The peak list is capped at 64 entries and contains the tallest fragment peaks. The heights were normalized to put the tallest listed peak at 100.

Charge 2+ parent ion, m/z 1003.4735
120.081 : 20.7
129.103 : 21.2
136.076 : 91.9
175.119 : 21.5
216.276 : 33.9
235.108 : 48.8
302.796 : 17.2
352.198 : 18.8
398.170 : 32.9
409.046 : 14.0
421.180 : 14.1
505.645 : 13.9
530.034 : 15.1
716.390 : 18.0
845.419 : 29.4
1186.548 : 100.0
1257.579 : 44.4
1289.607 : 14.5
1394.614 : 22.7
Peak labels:
| m/z | ion |
|---|---|
| 175.12 | y1 |
| 716.39 | y5 |
| 845.42 | y6 |
| 1186.55 | y9 |
| 1257.58 | y10 |
| 235.11 | b2 |
| 398.17 | b3 |
| 352.20 | int. LTH |
| 136.08 | imm(Y) |
Best candidate: YAYLTHAPEDEWQVQR
Match probability: 90%
Error: -0.3 ppm
Backbone bonds with an ion: 7 of 15
Order taken from the database: Y1-A2, L4-H6, P8-D10, W12-Q15

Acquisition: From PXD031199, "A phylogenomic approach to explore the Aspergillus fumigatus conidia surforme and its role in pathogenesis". Enzyme: trypsin. Spectra were acquired on Q Exactive HF.